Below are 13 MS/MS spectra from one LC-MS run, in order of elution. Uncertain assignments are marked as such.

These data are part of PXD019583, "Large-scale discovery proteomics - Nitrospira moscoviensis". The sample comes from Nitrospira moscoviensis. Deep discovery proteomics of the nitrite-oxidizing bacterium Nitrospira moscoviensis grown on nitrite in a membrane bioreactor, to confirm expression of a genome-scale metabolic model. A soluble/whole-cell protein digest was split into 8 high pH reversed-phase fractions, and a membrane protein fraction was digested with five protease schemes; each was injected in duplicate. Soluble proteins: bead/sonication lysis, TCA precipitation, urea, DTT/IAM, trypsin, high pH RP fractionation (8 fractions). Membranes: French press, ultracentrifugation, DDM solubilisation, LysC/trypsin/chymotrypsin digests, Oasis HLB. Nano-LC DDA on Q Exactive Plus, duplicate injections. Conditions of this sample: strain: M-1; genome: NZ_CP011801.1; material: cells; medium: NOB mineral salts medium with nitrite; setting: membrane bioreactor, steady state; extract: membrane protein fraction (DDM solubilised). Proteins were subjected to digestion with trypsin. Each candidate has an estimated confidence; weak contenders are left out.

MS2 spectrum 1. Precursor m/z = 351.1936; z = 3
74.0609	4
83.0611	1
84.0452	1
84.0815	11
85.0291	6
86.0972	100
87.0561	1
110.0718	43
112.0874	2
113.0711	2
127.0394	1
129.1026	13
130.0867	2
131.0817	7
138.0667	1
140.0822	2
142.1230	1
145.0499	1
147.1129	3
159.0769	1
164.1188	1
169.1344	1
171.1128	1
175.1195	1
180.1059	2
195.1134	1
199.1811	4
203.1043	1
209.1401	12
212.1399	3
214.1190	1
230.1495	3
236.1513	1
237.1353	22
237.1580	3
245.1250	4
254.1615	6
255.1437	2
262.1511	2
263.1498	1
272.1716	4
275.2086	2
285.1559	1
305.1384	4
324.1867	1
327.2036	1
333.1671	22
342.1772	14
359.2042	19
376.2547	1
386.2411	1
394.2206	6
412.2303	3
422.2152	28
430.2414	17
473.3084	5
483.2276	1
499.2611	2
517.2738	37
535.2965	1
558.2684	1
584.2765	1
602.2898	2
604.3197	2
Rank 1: HVNALSAPRS (0.99)
Formula: C44H74N16O14; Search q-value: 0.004; Source protein: Small ribosomal subunit protein bS20 (rpsT, A0A0K2GK23)
Marked peaks:
mz,ion
86.0972,imm L/I
110.0718,imm H
517.2738,y5
422.2152,b4
237.1353,b2
333.1671,b3-H2O
359.2042,y3
430.2414,y4
342.1772,y3-NH3
209.1401,a2
131.0817,int SA-CO
254.1615,int PR
394.2206,a4
245.1250,y2-NH3
412.2303,y4-H2O
604.3197,b6-H2O
180.1059,y3^2
112.0874,imm R-NH3
499.2611,y5-H2O
262.1511,y2
159.0769,int SA
535.2965,b5
214.1190,int VN
285.1559,int VNA
87.0561,imm N

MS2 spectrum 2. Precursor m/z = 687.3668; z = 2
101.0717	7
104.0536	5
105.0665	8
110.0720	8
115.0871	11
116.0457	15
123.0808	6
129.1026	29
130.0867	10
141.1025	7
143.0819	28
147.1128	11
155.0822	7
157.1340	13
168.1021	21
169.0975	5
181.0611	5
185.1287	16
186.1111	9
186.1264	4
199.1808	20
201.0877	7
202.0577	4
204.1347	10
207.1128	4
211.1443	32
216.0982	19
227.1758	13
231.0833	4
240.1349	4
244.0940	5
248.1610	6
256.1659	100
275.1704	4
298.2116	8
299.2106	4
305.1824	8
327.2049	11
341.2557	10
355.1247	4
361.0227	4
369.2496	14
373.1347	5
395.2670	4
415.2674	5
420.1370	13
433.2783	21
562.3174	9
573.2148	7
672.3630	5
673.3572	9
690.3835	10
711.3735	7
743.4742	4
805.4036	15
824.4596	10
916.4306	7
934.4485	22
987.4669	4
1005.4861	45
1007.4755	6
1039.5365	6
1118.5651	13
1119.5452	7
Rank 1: AALLAEDQEK(+57.02)TK (0.70) / anything else (0.30)
Marked peaks:
mz,ion
256.1659,b3
1005.4861,y8
129.1026,y1-H2O
143.0819,b2
934.4485,y7
433.2783,y3
199.1808,int LL-CO
216.0982,int DQ-CO
185.1287,int AL
805.4036,y6
369.2496,b4
1118.5651,y9
227.1758,int LL
157.1340,int AL-CO
115.0871,a2
147.1128,y1
130.0867,y1-NH3
341.2557,a4
690.3835,y5
673.3572,y5-NH3
562.3174,y4
298.2116,int ALL
201.0877,int AE
101.0717,imm Q
916.4306,y7-H2O
248.1610,y2
672.3630,y5-H2O
373.1347,int EDQ
244.0940,int DQ
415.2674,y3-H2O
987.4669,y8-H2O
355.1247,int EDQ-H2O

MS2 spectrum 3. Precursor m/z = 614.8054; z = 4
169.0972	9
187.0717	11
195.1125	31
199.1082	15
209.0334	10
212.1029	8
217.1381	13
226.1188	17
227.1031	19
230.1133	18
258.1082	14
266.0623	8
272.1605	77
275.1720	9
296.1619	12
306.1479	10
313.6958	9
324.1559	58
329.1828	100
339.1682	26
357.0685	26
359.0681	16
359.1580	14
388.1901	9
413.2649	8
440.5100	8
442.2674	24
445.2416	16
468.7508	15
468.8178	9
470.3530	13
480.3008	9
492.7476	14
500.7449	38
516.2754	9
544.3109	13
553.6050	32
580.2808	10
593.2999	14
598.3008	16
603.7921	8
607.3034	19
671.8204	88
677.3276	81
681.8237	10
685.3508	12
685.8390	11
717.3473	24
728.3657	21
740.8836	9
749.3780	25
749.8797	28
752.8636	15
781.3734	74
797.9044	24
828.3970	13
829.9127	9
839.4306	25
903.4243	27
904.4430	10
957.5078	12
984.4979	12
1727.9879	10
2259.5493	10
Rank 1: TSTSGTRHGVTQELPPEPASM(+15.99)QK via the M+1 peak (0.90)
Formula: C101H167N31O38S; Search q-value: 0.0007; Source protein: DUF2934 domain-containing protein (NITMOv2_2963, A0A0K2GEJ1)
Marked peaks:
mz,ion
329.1828,int VTQ
671.8204,b13^2
677.3276,y6
324.1559,int PPE
500.7449,y9^2
903.4243,y8
339.1682,y6^2
839.4306,y8-CH4SO
728.3657,b14^2
607.3034,b12^2
445.2416,y4-CH4SO
598.3008,b12-H2O^2
359.1580,b4-H2O
492.7476,b10^2
828.3970,b8
984.4979,b10
685.8390,y12^2
306.1479,int PPE-H2O
580.2808,y5
275.1720,y2
516.2754,y5-CH4SO

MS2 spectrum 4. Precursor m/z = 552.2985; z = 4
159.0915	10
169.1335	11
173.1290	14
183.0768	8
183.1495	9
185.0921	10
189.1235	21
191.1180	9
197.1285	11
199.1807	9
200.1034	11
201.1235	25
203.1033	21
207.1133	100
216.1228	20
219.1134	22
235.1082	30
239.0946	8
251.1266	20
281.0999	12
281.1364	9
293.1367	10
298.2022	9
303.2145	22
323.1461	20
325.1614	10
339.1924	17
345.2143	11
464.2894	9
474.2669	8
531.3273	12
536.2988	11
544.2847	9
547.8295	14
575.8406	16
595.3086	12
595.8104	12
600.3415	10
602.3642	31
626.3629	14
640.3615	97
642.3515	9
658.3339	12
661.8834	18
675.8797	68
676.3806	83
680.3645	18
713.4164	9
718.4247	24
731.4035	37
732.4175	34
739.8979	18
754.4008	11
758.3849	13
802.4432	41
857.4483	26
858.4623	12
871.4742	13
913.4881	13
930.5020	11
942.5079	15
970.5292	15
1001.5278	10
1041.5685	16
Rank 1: AYVTQVRDSALAQAEALDRK via the M+1 peak (0.90)
Formula: C94H157N29O32; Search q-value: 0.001; Source protein: Glutamyl-tRNA(Gln) amidotransferase subunit A (gatA, A0A0K2GG32)
Marked peaks:
mz,ion
207.1133,a2
802.4432,y7
731.4035,y6
602.3642,y5
235.1082,b2
303.2145,y2
531.3273,y4
930.5020,y8

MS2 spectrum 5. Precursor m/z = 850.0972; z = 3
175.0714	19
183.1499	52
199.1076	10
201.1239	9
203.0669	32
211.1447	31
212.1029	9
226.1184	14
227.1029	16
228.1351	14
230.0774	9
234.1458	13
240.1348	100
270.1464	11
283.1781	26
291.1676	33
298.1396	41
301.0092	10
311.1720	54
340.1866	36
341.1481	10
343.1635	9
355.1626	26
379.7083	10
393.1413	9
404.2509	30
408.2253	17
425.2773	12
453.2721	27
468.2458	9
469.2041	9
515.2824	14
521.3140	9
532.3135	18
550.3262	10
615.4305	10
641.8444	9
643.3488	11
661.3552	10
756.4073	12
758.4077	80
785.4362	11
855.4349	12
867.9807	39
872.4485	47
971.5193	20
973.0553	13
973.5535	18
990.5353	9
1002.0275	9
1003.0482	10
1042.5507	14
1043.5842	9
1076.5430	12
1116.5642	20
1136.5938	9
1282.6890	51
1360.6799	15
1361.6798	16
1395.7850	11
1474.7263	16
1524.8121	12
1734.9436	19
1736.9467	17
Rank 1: DSINDYIVRGDKEAVNPEQIGSK via the M+1 peak (0.99)
Formula: C108H175N31O40; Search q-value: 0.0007; Source protein: Mannosylglycerate hydrolase MGH1-like glycoside hydrolase domain-containing protein (NITMOv2_0996, A0A0K2G902)
Marked peaks:
mz,ion
758.4077,y7
311.1720,int VNP
872.4485,y8
298.1396,b3-H2O
291.1676,y3
203.0669,b2
404.2509,y4
355.1626,int PEQ
971.5193,y9
1116.5642,y20^2
175.0714,a2
532.3135,y5
515.2824,y5-NH3
1042.5507,y10
234.1458,y2
1076.5430,b9
855.4349,y8-NH3
643.3488,y6-H2O
379.7083,y7^2
661.3552,y6
341.1481,int NPE
393.1413,int NDY
641.8444,y12-NH3^2
1002.0275,y18^2
468.2458,int PEQI
469.2041,int NPEQ
343.1635,int IND

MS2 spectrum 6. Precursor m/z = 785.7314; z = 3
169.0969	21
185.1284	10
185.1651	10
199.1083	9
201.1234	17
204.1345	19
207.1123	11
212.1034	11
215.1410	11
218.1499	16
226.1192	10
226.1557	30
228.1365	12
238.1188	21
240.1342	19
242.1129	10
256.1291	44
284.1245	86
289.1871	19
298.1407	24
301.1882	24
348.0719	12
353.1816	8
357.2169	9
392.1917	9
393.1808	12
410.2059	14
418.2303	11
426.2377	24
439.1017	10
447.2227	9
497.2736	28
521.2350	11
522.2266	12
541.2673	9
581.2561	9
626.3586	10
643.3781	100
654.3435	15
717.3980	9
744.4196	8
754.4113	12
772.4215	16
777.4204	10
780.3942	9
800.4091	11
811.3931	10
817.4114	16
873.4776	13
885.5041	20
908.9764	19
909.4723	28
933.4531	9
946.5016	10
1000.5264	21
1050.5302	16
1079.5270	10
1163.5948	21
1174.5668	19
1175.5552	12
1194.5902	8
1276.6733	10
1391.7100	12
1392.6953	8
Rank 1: (+27.99)-INPGEPAEKDLYDLEPKEAAK (0.85) / anything else (0.15)
Formula: C104H163N25O37; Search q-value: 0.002; Source protein: Glutamine synthetase (glnA, A0A0K2G9R8)
Marked peaks:
mz,ion
643.3781,y6
284.1245,int PGE
256.1291,b2
226.1557,int PK
909.4723,y16^2 M+1
497.2736,int PKEAA
298.1407,int EPA
426.2377,int PAEK
169.0969,int PA
238.1188,b2-H2O
1000.5264,y9
1163.5948,y10
885.5041,y8
908.9764,y16^2
289.1871,y3
1174.5668,b11-H2O
201.1234,y2-NH3
772.4215,y7
218.1499,y2
1050.5302,y19^2
654.3435,int PAEKDL
410.2059,b4
228.1365,a2
754.4113,y7-H2O
1175.5552,b11-NH3
1391.7100,y12
393.1808,b4-NH3
418.2303,y4
212.1034,int NP
521.2350,b5-H2O
1276.6733,y11
392.1917,b4-H2O
581.2561,int PGEPAE
353.1816,b3

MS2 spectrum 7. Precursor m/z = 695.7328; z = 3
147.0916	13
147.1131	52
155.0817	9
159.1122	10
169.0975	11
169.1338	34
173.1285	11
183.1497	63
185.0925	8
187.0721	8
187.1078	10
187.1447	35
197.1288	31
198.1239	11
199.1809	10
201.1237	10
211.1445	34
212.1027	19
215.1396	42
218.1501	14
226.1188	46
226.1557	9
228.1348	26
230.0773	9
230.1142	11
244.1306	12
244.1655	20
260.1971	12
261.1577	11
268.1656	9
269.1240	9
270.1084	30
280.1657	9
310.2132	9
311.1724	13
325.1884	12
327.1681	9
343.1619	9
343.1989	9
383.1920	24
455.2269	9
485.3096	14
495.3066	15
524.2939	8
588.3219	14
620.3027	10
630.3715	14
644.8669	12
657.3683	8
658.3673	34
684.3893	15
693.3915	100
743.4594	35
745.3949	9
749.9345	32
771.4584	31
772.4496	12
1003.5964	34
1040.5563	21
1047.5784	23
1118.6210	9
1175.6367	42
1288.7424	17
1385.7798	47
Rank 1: GSVQTILPLGDGSGLRLTTAK via the M+1 peak (0.90)
Formula: C90H158N26O30; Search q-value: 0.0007; Source protein: Carboxy-terminal-processing protease (ctpA, A0A0K2GG72)
Marked peaks:
mz,ion
693.3915,y14^2
147.1131,y1
1385.7798,y14
226.1188,b3-H2O
1175.6367,y12
1003.5964,y10
749.9345,y15^2
383.1920,int PLGD
684.3893,y14-H2O^2
218.1501,y2
588.3219,y12^2
244.1306,b3
325.1884,int QTI-H2O
644.8669,y13^2
201.1237,y2-NH3
268.1656,int PLG
343.1619,int LGDG
230.0773,int GDG
1118.6210,y11
455.2269,b5-H2O
343.1989,int QTI

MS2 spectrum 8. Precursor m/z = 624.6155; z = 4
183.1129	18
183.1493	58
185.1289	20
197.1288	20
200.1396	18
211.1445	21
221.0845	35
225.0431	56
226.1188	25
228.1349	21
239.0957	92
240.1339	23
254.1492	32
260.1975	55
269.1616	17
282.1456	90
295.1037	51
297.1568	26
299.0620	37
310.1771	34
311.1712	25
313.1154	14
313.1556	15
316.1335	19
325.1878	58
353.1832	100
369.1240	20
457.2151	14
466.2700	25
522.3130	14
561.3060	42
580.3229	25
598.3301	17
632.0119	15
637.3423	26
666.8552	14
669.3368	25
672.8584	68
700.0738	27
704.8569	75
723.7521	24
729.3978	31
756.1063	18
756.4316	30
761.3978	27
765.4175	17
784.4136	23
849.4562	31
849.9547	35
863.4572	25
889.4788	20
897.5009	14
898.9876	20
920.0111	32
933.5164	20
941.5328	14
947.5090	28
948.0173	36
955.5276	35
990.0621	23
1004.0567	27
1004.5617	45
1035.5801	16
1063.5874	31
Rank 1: unassigned

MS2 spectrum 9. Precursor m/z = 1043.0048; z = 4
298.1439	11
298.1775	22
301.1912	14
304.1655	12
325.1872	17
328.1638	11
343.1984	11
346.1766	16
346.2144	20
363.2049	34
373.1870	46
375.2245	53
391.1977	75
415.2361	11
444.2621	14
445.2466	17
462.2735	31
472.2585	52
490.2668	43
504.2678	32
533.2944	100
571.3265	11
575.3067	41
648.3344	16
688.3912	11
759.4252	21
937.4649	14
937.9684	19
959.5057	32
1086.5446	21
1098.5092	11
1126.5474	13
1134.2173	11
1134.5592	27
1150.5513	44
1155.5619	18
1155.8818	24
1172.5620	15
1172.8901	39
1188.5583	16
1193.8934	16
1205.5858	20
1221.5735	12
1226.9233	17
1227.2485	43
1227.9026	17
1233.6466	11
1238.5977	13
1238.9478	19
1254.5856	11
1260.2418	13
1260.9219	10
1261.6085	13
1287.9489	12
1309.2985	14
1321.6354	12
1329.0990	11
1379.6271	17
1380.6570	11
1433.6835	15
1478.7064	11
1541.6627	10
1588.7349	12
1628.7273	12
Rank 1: GSVFVVDSGNTRVQQFM(+15.99)PAEEGSERLQEDAEALAELDK via the M+1 peak (0.80) / anything else (0.20)
Marked peaks:
mz,ion
391.1977,b4
375.2245,y3
472.2585,b5-H2O
373.1870,b4-H2O
1150.5513,y21^2
1227.2485,y33^3 M+1
490.2668,b5
575.3067,y5
363.2049,a4
504.2678,y4
959.5057,y9
462.2735,a5
759.4252,y7
346.2144,int VFV
937.9684,y17^2 M+1
1155.5619,y31^3
1226.9233,y33^3
1193.8934,y32^3
937.4649,y17^2
1126.5474,y30^3
688.3912,y6
571.3265,b6-H2O

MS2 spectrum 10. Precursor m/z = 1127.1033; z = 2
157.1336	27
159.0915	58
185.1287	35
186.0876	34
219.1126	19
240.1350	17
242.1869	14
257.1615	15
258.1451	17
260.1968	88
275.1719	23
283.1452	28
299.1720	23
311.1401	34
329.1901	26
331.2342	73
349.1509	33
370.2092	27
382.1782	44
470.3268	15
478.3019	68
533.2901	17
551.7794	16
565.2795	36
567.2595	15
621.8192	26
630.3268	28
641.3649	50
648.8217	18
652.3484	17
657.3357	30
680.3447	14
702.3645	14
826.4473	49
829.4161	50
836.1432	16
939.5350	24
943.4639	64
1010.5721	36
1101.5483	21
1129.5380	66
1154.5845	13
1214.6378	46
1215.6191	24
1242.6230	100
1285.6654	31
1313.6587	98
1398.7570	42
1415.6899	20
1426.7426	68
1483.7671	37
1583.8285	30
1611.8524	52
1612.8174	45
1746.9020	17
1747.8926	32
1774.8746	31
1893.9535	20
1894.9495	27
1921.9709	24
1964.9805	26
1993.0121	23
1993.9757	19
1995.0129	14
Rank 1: TARETAAQNWIALGQYFAIK via the M+1 peak (0.99)
Formula: C103H158N28O29; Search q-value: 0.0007; Source protein: Tetratricopeptide repeat protein (NITMOv2_3816, A0A0K2GGZ1)
Marked peaks:
mz,ion
1242.6230,b11
1313.6587,b12
260.1968,y2
331.2342,y3
1426.7426,b13
478.3019,y4
1129.5380,b10
943.4639,b9
159.0915,imm W
1611.8524,b15
829.4161,b8
641.3649,y5
826.4473,y7
382.1782,int YFA
1398.7570,a13
1483.7671,b14
565.2795,b10^2
1010.5721,y9
185.1287,int IA
186.0876,int GQ
311.1401,int YF
349.1509,int GQY
1747.8926,a16 M+1
1285.6654,a12
1774.8746,b16
657.3357,b12^2
1583.8285,a15
283.1452,int YF-CO
630.3268,b6
370.2092,int ALGQ
157.1336,int IA-CO
1894.9495,a17 M+1
621.8192,b11^2
329.1901,b3
1921.9709,b17
939.5350,y8
1993.0121,b18
299.1720,int LGQ
1101.5483,a10
1893.9535,a17
219.1126,int FA
648.8217,b12-NH3^2
1746.9020,a16
242.1869,y2-H2O

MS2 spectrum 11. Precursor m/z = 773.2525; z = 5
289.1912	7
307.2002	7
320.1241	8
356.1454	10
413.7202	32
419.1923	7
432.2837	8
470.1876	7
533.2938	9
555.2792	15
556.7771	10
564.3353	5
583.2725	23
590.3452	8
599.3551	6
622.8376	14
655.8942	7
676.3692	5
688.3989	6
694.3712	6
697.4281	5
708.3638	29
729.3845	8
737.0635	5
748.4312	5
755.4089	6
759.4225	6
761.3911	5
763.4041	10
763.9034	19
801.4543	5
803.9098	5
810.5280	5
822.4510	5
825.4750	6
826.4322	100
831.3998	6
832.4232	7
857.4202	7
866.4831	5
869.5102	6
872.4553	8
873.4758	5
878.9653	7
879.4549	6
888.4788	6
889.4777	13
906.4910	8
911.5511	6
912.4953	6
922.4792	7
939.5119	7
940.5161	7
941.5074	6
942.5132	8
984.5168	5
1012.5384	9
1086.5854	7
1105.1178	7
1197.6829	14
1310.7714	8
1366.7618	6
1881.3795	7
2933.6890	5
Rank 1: IVRTLNITQSAIGKPNKWTTVVALAVFIPEENLPK via the M+1 peak (0.85) / anything else (0.15)
Formula: C178H294N46O49; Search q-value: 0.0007; Source protein: Pyruvoyl-dependent arginine decarboxylase AaxB (pdaD, A0A0K2GIA2)
Marked peaks:
mz,ion
826.4322,y7
413.7202,y7^2
583.2725,int PEENL
1197.6829,b11
356.1454,int PEE
590.3452,b11-H2O^2
729.3845,y6
1310.7714,b12
940.5161,y8 M+1
922.4792,y8-NH3
1086.5854,y9
939.5119,y8
470.1876,int PEEN
655.8942,b12^2
912.4953,y17-NH3^2
911.5511,b8
599.3551,b11^2
810.5280,b7
697.4281,b6

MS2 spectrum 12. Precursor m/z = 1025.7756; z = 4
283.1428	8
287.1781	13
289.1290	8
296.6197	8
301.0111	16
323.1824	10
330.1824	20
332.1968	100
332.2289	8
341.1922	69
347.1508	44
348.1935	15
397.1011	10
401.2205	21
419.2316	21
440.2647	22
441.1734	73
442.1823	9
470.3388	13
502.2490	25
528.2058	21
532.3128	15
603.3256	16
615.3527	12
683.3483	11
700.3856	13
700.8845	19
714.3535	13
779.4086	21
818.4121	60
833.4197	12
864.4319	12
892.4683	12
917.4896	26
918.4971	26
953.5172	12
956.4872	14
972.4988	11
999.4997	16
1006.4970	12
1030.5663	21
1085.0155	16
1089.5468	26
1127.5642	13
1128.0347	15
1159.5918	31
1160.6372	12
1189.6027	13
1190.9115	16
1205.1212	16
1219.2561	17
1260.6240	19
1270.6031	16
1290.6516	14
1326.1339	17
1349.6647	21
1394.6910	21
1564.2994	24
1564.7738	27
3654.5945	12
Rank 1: FLALSPGGGGDPLKPGDMIRDTESGLDLEELVSQYVHGK via the M+2 peak (0.90)
Formula: C180H285N47O60S; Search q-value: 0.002; Source protein: Putative ABC transporter, periplasmic binding component, ATP-dependent toluene efflux transporter (yrbD, A0A0K2G8H8)
Marked peaks:
mz,ion
332.1968,b3
441.1734,int PGGGGD
341.1922,y3
818.4121,y7
1159.5918,y10
918.4971,y8 M+1
917.4896,y8
1089.5468,b22-H2O^2
440.2647,y4
1394.6910,y25^2
1030.5663,y9
603.3256,y5
532.3128,b5
1189.6027,y34^3
714.3535,y6-NH3
323.1824,y3-H2O

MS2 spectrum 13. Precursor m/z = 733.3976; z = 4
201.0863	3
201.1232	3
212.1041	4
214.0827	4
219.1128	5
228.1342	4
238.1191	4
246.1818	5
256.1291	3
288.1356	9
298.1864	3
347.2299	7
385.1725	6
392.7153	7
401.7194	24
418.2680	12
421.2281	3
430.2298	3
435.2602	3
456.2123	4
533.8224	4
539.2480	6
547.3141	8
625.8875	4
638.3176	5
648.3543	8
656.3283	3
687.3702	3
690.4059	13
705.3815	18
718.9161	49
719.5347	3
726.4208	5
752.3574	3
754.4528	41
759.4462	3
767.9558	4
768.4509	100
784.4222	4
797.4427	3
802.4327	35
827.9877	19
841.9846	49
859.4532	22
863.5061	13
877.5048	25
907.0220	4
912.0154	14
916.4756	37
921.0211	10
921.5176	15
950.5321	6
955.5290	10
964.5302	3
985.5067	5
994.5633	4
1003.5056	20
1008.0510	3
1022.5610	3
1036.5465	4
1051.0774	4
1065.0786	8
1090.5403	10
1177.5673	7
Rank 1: (+27.99)-IRSVIEALRLAEGVFASSSGGPGTEATVK (0.25) / IRS(+27.99)VIEALRLAEGVFASSSGGPGTEATVK (0.10) / anything else (0.65)
The peaks do not settle the modification site.
Marked peaks (best match):
mz,ion
768.4509,b14^2
718.9161,b13^2
841.9846,b15^2
916.4756,y10
802.4327,y8
877.5048,b16^2
401.7194,y8^2
859.4532,y9
1003.5056,y11
705.3815,y7
921.5176,b17^2 M+1
912.0154,b17-H2O^2
690.4059,b12^2
418.2680,y4
921.0211,b17^2
955.5290,b18-H2O^2
1090.5403,y12
1065.0786,b21^2
648.3543,y6
547.3141,y5
347.2299,y3
1177.5673,y13
392.7153,y8-H2O^2
385.1725,int PGTE
219.1128,int FA
985.5067,y11-H2O
246.1818,y2
726.4208,b6
625.8875,b11^2
456.2123,int PGTEA
784.4222,y8-H2O
212.1041,int GGP
533.8224,b9^2
238.1191,int PGT-H2O
421.2281,y9-H2O^2
964.5302,b18^2
430.2298,y9^2
687.3702,y7-H2O
298.1864,b2
201.1232,y4-NH3^2
256.1291,int PGT
201.0863,int EA
1008.0510,b19^2
759.4462,b14-H2O^2